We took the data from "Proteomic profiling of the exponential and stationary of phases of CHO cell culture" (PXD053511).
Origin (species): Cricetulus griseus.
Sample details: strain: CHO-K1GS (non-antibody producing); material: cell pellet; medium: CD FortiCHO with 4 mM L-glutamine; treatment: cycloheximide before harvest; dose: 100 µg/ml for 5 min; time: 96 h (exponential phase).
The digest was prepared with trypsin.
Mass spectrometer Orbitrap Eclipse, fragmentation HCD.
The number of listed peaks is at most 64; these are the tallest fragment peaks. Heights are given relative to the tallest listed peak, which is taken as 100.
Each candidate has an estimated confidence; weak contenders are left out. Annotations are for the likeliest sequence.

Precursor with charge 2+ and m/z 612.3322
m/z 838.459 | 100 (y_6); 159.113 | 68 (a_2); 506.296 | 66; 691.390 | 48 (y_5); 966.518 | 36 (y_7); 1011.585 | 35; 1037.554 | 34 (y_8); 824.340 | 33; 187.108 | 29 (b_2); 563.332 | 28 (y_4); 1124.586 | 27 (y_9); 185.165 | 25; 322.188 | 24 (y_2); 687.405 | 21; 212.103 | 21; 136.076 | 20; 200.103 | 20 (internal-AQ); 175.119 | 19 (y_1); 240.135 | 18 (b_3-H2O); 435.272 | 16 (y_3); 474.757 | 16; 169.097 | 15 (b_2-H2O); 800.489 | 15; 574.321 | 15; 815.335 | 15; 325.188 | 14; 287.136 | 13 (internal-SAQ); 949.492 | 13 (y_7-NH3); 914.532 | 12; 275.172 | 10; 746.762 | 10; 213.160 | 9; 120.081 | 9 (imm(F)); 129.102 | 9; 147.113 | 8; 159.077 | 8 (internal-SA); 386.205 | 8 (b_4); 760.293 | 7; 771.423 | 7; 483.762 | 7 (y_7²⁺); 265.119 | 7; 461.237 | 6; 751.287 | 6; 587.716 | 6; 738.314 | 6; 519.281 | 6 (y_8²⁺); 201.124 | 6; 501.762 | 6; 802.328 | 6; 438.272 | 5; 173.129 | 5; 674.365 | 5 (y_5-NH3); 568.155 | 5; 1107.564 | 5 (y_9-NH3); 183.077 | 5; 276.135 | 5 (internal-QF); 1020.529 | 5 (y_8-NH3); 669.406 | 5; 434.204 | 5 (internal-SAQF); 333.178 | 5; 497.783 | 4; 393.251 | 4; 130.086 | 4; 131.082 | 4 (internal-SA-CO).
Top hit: VSAQFQQLFR
Posterior probability: 0.99
Calculated monoisotopic mass: 1222.6459 Da; Matched intensity: 55%; Protein match: Methionine--tRNA ligase, mitochondrial (Mars2, G3HL10); Location: 110-119; Observed mass: 1222.650 Da; Stretches of unproven order: none